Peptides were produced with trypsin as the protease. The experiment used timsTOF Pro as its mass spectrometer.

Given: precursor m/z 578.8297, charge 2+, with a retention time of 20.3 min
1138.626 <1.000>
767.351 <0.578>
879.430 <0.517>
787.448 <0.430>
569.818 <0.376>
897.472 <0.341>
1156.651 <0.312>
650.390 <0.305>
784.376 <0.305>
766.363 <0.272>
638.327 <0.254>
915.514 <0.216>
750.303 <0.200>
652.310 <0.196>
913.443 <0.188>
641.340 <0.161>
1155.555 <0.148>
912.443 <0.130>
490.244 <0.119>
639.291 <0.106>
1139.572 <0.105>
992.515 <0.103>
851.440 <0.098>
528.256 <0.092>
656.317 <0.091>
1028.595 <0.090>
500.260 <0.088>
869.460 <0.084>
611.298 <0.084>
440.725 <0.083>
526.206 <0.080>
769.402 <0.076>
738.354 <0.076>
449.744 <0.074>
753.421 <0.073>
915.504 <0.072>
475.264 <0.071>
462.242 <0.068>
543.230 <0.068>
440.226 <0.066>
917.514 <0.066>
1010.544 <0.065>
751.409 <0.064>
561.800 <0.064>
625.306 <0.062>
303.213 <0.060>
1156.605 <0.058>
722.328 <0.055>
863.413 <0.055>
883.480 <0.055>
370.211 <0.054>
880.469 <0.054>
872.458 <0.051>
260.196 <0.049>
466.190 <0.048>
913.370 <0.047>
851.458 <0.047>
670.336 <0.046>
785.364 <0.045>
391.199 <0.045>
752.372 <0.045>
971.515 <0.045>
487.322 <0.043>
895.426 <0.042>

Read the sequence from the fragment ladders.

Charge 2+ and m/z 578.8297 put the neutral mass of the precursor at 1155.645 Da.

y-ion series, C-terminus onward, starting at 19.018 (water plus a proton):
y2 260.196: +241.178 = a gap, perhaps K + L/I
y4 487.322: +227.126 = a gap, perhaps A + R, or L/I + N, or Q + V
y5 650.390: +163.068 = Y
y6 787.448: +137.058 = H
y7 915.504: +128.056 = Q
y8 1028.595: +113.091 = L/I
How far from the last y ion to MH+? 128.06 = Q

b series | from N-terminus | start H+ (1.007):
b? 370.211: +369.204 = a gap of unknown composition
b? 670.336: +300.125 = a gap, perhaps H + Y, or N + W
b? 784.376: +114.040 = N
b? 897.472: +113.096 = L/I
b? 1010.544: +113.072 = L/I
Step from the last b ion to MH+ less water: 128.10 = K

It matches QLQHYNIIK, which is 1155.640 Da by calculation. Telling L from I takes more than these masses.

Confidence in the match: 99%
Peaks accounted for: 260.20 = y2+; 370.21 = b3+; 391.20 = internal-YNI; 440.23 = b7-H2O++; 440.73 = b7-NH3++; 449.74 = y7-NH3++; 487.32 = y4+; 490.24 = b4-NH3+; 528.26 = internal-HYNI; 543.23 = internal-QHYN; 569.82 = parent-H2O++; 650.39 = y5+; 652.31 = b5-H2O+; 670.34 = b5+; 766.36 = b6-H2O+; 767.35 = b6-NH3+; 784.38 = b6+; 787.45 = y6+; 869.46 = a7+; 879.43 = b7-H2O+; 897.47 = b7+; 915.50 = y7+; 992.52 = b8-H2O+; 1010.54 = b8+; 1028.60 = y8+; 1156.65 = parent+